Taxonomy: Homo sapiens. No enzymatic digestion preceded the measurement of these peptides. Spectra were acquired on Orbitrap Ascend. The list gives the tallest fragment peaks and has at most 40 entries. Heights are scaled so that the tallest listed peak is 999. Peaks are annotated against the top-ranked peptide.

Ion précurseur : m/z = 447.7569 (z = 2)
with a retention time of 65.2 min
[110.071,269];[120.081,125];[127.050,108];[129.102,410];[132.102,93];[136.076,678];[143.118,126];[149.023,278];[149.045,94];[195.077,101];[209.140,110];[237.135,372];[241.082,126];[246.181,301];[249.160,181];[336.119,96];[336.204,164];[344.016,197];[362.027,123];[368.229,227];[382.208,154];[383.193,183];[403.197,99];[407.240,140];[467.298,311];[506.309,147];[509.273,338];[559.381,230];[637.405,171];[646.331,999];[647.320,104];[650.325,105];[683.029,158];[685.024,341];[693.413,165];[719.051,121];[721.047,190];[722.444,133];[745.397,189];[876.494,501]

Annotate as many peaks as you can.
132.102 = y1 +L, 368.229 = y3 +HV, 467.298 = y4 +V, 637.405 = y6 +GI, 382.208 = b7++, 241.082 = b2-NH3, 509.273 = b5-H2O, 646.331 = b6-H2O, 647.320 = b6-NH3, 745.397 = b7-H2O, 336.204 = internal-VHV, 407.240 = internal-GIVH, 110.071 = H immonium

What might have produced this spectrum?
QEGIVHVL (confidence 99%)